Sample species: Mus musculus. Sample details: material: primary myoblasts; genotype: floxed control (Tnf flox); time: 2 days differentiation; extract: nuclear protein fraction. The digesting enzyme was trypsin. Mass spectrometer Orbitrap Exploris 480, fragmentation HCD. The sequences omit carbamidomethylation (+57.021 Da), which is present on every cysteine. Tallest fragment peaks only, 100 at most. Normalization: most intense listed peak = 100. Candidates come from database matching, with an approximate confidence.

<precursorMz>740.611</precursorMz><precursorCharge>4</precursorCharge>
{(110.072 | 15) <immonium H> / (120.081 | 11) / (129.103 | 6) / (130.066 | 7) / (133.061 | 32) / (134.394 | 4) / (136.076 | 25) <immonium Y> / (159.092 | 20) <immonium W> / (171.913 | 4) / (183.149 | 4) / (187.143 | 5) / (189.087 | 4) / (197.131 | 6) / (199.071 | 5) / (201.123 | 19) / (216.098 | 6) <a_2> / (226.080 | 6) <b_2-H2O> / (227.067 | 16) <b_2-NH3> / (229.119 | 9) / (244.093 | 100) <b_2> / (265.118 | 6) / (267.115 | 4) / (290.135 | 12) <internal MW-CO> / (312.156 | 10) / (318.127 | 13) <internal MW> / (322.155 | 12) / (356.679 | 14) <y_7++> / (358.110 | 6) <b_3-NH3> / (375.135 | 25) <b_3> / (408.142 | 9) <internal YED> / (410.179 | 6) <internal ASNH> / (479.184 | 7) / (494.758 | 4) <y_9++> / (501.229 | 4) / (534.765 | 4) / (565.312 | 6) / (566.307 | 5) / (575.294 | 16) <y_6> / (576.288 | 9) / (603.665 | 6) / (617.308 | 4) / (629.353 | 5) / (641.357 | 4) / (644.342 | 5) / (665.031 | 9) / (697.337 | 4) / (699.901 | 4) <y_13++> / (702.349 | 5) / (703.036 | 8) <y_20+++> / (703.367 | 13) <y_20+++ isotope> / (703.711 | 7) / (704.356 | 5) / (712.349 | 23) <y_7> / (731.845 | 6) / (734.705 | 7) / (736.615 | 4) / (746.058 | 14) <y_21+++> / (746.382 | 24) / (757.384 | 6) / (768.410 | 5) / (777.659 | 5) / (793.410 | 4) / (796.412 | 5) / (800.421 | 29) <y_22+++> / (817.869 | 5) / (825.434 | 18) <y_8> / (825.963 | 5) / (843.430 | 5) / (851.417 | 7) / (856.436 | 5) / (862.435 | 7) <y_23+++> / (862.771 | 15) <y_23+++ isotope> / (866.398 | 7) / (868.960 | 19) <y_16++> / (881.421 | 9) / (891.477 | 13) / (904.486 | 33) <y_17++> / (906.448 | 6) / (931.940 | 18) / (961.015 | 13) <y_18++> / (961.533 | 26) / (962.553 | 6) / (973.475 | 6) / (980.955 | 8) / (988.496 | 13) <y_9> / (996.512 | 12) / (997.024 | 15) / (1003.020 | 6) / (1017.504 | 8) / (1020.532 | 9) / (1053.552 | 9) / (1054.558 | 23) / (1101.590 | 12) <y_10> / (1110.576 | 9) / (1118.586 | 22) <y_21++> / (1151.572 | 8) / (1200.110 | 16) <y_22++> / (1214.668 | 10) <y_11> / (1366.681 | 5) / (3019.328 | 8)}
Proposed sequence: DQMWYEDALASNHAIILYLHGNAGTR 0.99
Molecular formula: C131H195N37O40S
Theoretical neutral mass: 2958.4083 Da
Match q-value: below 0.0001
Organism: Mus musculus
Measured neutral mass: 2958.415 Da